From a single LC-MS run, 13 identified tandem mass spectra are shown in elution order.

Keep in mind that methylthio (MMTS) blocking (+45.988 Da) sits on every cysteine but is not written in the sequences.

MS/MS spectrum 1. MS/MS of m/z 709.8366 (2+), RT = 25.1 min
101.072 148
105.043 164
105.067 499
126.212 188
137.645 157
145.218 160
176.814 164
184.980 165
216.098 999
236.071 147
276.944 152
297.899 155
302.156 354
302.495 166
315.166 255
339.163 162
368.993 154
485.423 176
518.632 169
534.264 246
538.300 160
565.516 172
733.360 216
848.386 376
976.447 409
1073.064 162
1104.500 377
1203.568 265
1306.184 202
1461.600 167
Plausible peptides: {"SQVQQDAQSAGGSR": "fairly confident"}
Chemical formula: C54H91N21O24 | Backbone bonds with an ion: 6 of 13 | Taxon: Mus musculus
Fragment annotation:
101.072 148 [immonium Q]
105.043 164 [?]
105.067 499 [?]
126.212 188 [?]
137.645 157 [?]
145.218 160 [?]
176.814 164 [?]
184.980 165 [?]
216.098 999 [b2]
236.071 147 [?]
276.944 152 [?]
297.899 155 [?]
302.156 354 [?]
302.495 166 [?]
315.166 255 [b3]
339.163 162 [?]
368.993 154 [?]
485.423 176 [?]
518.632 169 [?]
534.264 246 [y6]
538.300 160 [?]
565.516 172 [?]
733.360 216 [y8]
848.386 376 [y9]
976.447 409 [y10]
1073.064 162 [?]
1104.500 377 [y11]
1203.568 265 [y12]
1306.184 202 [?]
1461.600 167 [?]

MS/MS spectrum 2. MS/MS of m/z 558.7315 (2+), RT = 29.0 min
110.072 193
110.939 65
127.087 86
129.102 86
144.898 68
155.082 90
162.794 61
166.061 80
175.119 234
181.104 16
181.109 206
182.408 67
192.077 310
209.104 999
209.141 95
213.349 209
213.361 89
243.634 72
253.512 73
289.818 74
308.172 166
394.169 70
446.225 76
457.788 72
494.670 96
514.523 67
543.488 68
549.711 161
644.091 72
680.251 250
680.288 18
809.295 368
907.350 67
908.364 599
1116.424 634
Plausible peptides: {"AHVEGPSCDR": "fairly confident"}
Chemical formula: C43H69N15O16S2 | Backbone bonds with an ion: 4 of 9 | Taxon: Mus musculus
Fragment annotation:
110.072 193 [immonium H]
110.939 65 [?]
127.087 86 [int GP-CO]
129.102 86 [?]
144.898 68 [?]
155.082 90 [int GP]
162.794 61 [?]
166.061 80 [?]
175.119 234 [y1]
181.104 16 [?]
181.109 206 [a2]
182.408 67 [?]
192.077 310 [?]
209.104 999 [b2]
209.141 95 [?]
213.349 209 [?]
213.361 89 [?]
243.634 72 [?]
253.512 73 [?]
289.818 74 [?]
308.172 166 [b3]
394.169 70 [?]
446.225 76 [?]
457.788 72 [?]
494.670 96 [?]
514.523 67 [?]
543.488 68 [?]
549.711 161 [?]
644.091 72 [?]
680.251 250 [y6]
680.288 18 [?]
809.295 368 [y7]
907.350 67 [?]
908.364 599 [y8]
1116.424 634 [?]

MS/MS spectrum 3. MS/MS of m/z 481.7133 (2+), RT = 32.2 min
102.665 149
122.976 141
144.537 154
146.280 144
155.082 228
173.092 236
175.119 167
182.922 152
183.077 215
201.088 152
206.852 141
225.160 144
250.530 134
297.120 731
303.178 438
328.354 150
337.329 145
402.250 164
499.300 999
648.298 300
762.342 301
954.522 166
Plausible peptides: {"EANCPVGAR": "confident"}
Chemical formula: C37H63N13O13S2 | Backbone bonds with an ion: 6 of 8 | Taxon: Mus musculus
Fragment annotation:
102.665 149 [?]
122.976 141 [?]
144.537 154 [?]
146.280 144 [?]
155.082 228 [?]
173.092 236 [a2]
175.119 167 [y1]
182.922 152 [?]
183.077 215 [b2-H2O]
201.088 152 [b2]
206.852 141 [?]
225.160 144 [?]
250.530 134 [?]
297.120 731 [b3-H2O]
303.178 438 [y3]
328.354 150 [?]
337.329 145 [?]
402.250 164 [y4]
499.300 999 [y5]
648.298 300 [y6]
762.342 301 [y7]
954.522 166 [?]

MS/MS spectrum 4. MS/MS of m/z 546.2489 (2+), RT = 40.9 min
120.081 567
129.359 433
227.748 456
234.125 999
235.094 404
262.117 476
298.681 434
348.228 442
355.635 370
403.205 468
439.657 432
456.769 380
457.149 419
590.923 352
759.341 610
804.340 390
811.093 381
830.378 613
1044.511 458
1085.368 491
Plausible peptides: {"NFAACNHLR": "fairly confident"}
Chemical formula: C45H70N16O12S2 | Backbone bonds with an ion: 2 of 8
Fragment annotation:
120.081 567 [immonium F]
129.359 433 [?]
227.748 456 [?]
234.125 999 [a2]
235.094 404 [?]
262.117 476 [b2]
298.681 434 [?]
348.228 442 [?]
355.635 370 [?]
403.205 468 [?]
439.657 432 [?]
456.769 380 [?]
457.149 419 [?]
590.923 352 [?]
759.341 610 [y6]
804.340 390 [?]
811.093 381 [?]
830.378 613 [y7]
1044.511 458 [?]
1085.368 491 [?]

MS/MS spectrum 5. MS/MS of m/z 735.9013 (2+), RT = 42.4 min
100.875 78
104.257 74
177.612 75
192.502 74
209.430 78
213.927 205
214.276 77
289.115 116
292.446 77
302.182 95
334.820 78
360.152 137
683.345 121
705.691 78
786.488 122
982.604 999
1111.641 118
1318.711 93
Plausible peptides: {"SSNAEPVQVLSIAR": "fairly confident"}
Chemical formula: C62H107N19O22 | Backbone bonds with an ion: 4 of 13 | Taxon: Mus musculus
Fragment annotation:
100.875 78 [?]
104.257 74 [?]
177.612 75 [?]
192.502 74 [?]
209.430 78 [?]
213.927 205 [?]
214.276 77 [?]
289.115 116 [b3]
292.446 77 [?]
302.182 95 [?]
334.820 78 [?]
360.152 137 [b4]
683.345 121 [?]
705.691 78 [?]
786.488 122 [y7]
982.604 999 [y9]
1111.641 118 [y10]
1318.711 93 [?]

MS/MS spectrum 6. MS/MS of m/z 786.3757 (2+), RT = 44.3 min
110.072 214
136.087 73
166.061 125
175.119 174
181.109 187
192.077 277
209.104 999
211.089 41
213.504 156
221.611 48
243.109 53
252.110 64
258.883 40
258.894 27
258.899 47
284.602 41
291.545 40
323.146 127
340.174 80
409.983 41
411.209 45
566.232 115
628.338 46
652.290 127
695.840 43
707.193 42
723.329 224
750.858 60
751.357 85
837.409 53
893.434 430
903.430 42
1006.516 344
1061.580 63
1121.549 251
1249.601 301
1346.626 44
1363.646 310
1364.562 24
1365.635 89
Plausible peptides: {"AHNQDLGLAGSCLAR": "confident"}
Chemical formula: C63H106N22O21S2 | Backbone bonds with an ion: 9 of 14 | Taxon: Mus musculus
Fragment annotation:
110.072 214 [immonium H]
136.087 73 [?]
166.061 125 [?]
175.119 174 [y1]
181.109 187 [a2]
192.077 277 [?]
209.104 999 [b2]
211.089 41 [?]
213.504 156 [?]
221.611 48 [?]
243.109 53 [int NQ]
252.110 64 [int HN]
258.883 40 [?]
258.894 27 [?]
258.899 47 [?]
284.602 41 [?]
291.545 40 [?]
323.146 127 [b3]
340.174 80 [?]
409.983 41 [?]
411.209 45 [?]
566.232 115 [b5]
628.338 46 [?]
652.290 127 [y6]
695.840 43 [?]
707.193 42 [?]
723.329 224 [y7]
750.858 60 [y14++]
751.357 85 [y14++ iso1]
837.409 53 [?]
893.434 430 [y9]
903.430 42 [b9-NH3]
1006.516 344 [y10]
1061.580 63 [?]
1121.549 251 [y11]
1249.601 301 [y12]
1346.626 44 [y13-NH3]
1363.646 310 [y13]
1364.562 24 [?]
1365.635 89 [?]

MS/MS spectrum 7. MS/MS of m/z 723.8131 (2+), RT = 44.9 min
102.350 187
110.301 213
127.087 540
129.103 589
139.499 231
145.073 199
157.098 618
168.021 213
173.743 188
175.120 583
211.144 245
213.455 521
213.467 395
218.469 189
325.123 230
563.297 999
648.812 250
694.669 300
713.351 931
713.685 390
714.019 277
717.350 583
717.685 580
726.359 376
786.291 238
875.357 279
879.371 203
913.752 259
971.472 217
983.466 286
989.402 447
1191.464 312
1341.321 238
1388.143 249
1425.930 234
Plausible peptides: {"GVVSDNCYPFSGR": "confident"}
Chemical formula: C61H91N17O20S2 | Backbone bonds with an ion: 7 of 12 | Taxon: Mus musculus
Fragment annotation:
102.350 187 [?]
110.301 213 [?]
127.087 540 [?]
129.103 589 [a2]
139.499 231 [?]
145.073 199 [?]
157.098 618 [b2]
168.021 213 [?]
173.743 188 [?]
175.120 583 [y1]
211.144 245 [?]
213.455 521 [?]
213.467 395 [?]
218.469 189 [?]
325.123 230 [?]
563.297 999 [y5]
648.812 250 [?]
694.669 300 [?]
713.351 931 [?]
713.685 390 [?]
714.019 277 [?]
717.350 583 [?]
717.685 580 [?]
726.359 376 [y6]
786.291 238 [?]
875.357 279 [y7]
879.371 203 [?]
913.752 259 [?]
971.472 217 [?]
983.466 286 [?]
989.402 447 [y8]
1191.464 312 [y10]
1341.321 238 [?]
1388.143 249 [?]
1425.930 234 [?]

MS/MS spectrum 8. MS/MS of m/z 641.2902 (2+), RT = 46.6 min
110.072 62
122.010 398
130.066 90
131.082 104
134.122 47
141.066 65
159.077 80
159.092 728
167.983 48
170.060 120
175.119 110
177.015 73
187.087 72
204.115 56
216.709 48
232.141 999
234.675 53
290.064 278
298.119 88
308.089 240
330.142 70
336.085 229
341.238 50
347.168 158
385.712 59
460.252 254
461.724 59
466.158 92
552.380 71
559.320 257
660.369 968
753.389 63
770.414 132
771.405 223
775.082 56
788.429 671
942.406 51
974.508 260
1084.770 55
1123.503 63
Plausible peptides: {"GTCWQTVIDGR": "confident"}
Chemical formula: C53H84N16O17S2 | Backbone bonds with an ion: 9 of 10 | Taxon: Mus musculus
Fragment annotation:
110.072 62 [?]
122.010 398 [?]
130.066 90 [?]
131.082 104 [a2]
134.122 47 [?]
141.066 65 [b2-H2O]
159.077 80 [b2]
159.092 728 [immonium W]
167.983 48 [?]
170.060 120 [?]
175.119 110 [y1]
177.015 73 [?]
187.087 72 [?]
204.115 56 [?]
216.709 48 [?]
232.141 999 [y2]
234.675 53 [?]
290.064 278 [b3-H2O]
298.119 88 [?]
308.089 240 [int CW-CO]
330.142 70 [y3-NH3]
336.085 229 [int CW]
341.238 50 [?]
347.168 158 [y3]
385.712 59 [y7-H2O++]
460.252 254 [y4]
461.724 59 [?]
466.158 92 [?]
552.380 71 [?]
559.320 257 [y5]
660.369 968 [y6]
753.389 63 [?]
770.414 132 [y7-H2O]
771.405 223 [y7-NH3]
775.082 56 [?]
788.429 671 [y7]
942.406 51 [?]
974.508 260 [y8]
1084.770 55 [?]
1123.503 63 [y9]

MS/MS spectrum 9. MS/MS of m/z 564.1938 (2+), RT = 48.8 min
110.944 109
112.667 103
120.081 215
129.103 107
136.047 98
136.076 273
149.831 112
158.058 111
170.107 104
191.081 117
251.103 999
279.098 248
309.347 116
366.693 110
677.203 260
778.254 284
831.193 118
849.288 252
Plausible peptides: {"DYATGFCCR": "fairly confident"}
Chemical formula: C45H66N12O14S4 | Backbone bonds with an ion: 3 of 8 | Taxon: Mus musculus
Fragment annotation:
110.944 109 [?]
112.667 103 [?]
120.081 215 [immonium F]
129.103 107 [?]
136.047 98 [?]
136.076 273 [immonium Y]
149.831 112 [?]
158.058 111 [?]
170.107 104 [?]
191.081 117 [?]
251.103 999 [a2]
279.098 248 [b2]
309.347 116 [?]
366.693 110 [?]
677.203 260 [y5]
778.254 284 [y6]
831.193 118 [?]
849.288 252 [y7]

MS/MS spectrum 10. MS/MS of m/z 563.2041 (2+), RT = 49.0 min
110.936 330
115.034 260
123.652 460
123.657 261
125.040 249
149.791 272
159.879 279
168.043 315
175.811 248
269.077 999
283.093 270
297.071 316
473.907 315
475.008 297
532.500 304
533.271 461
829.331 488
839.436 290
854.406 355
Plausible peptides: {"CFCFGATER": "fairly confident"}
Chemical formula: C46H68N12O13S4 | Backbone bonds with an ion: 2 of 8 | Taxon: Mus musculus
Fragment annotation:
110.936 330 [?]
115.034 260 [?]
123.652 460 [?]
123.657 261 [?]
125.040 249 [?]
149.791 272 [?]
159.879 279 [?]
168.043 315 [?]
175.811 248 [?]
269.077 999 [a2]
283.093 270 [?]
297.071 316 [b2]
473.907 315 [?]
475.008 297 [?]
532.500 304 [?]
533.271 461 [y5]
829.331 488 [y7]
839.436 290 [?]
854.406 355 [?]

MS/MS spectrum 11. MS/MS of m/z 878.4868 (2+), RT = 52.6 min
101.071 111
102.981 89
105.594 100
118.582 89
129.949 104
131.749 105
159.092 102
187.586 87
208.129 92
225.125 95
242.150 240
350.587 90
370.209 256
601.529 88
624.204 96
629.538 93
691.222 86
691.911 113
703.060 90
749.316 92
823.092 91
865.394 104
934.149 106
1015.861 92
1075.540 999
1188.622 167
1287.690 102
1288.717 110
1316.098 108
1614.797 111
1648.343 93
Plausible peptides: {"LQQVVLPLVTVNQCR": "fairly confident"}
Chemical formula: C76H134N22O21S2 | Backbone bonds with an ion: 6 of 14 | Taxon: Mus musculus
Fragment annotation:
101.071 111 [immonium Q]
102.981 89 [?]
105.594 100 [?]
118.582 89 [?]
129.949 104 [?]
131.749 105 [?]
159.092 102 [?]
187.586 87 [?]
208.129 92 [?]
225.125 95 [b2-NH3]
242.150 240 [b2]
350.587 90 [?]
370.209 256 [b3]
601.529 88 [?]
624.204 96 [?]
629.538 93 [?]
691.222 86 [?]
691.911 113 [?]
703.060 90 [?]
749.316 92 [?]
823.092 91 [?]
865.394 104 [y7]
934.149 106 [?]
1015.861 92 [?]
1075.540 999 [y9]
1188.622 167 [y10]
1287.690 102 [y11]
1288.717 110 [?]
1316.098 108 [?]
1614.797 111 [?]
1648.343 93 [?]

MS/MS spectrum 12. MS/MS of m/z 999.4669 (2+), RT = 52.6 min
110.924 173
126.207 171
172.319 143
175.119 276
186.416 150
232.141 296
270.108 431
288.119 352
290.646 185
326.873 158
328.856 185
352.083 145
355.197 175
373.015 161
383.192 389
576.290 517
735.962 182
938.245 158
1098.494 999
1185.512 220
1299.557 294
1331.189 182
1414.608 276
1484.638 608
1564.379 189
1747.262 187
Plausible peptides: {"EGTILANNSPCYITGWGR": "fairly confident"}
Chemical formula: C86H132N24O27S2 | Backbone bonds with an ion: 8 of 17 | Taxon: Mus musculus
Fragment annotation:
110.924 173 [?]
126.207 171 [?]
172.319 143 [?]
175.119 276 [y1]
186.416 150 [?]
232.141 296 [y2]
270.108 431 [b3-H2O]
288.119 352 [b3]
290.646 185 [?]
326.873 158 [?]
328.856 185 [?]
352.083 145 [?]
355.197 175 [?]
373.015 161 [?]
383.192 389 [b4-H2O]
576.290 517 [y5]
735.962 182 [?]
938.245 158 [?]
1098.494 999 [y9]
1185.512 220 [y10]
1299.557 294 [y11]
1331.189 182 [?]
1414.608 276 [?]
1484.638 608 [y13]
1564.379 189 [?]
1747.262 187 [?]

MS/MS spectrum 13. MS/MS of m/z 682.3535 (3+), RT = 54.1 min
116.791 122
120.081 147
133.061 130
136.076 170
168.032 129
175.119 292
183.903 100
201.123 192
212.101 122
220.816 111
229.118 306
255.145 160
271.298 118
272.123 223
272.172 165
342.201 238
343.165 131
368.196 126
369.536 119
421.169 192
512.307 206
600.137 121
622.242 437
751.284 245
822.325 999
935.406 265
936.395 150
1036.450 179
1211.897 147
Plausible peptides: {"EVLLGIVGDLTIAESNCPR": "confident"}
Chemical formula: C87H149N23O29S2 | Backbone bonds with an ion: 11 of 18 | Taxon: Mus musculus
Fragment annotation:
116.791 122 [?]
120.081 147 [?]
133.061 130 [?]
136.076 170 [?]
168.032 129 [?]
175.119 292 [y1]
183.903 100 [?]
201.123 192 [a2]
212.101 122 [?]
220.816 111 [?]
229.118 306 [b2]
255.145 160 [y2-NH3]
271.298 118 [?]
272.123 223 [int VGD]
272.172 165 [y2]
342.201 238 [b3]
343.165 131 [?]
368.196 126 [?]
369.536 119 [?]
421.169 192 [y3]
512.307 206 [b5]
600.137 121 [?]
622.242 437 [y5]
751.284 245 [y6]
822.325 999 [y7]
935.406 265 [y8]
936.395 150 [?]
1036.450 179 [y9]
1211.897 147 [?]

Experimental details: The material is from Mus musculus. Enzyme used for proteolysis: trypsin. Measured on Q Exactive HF-X.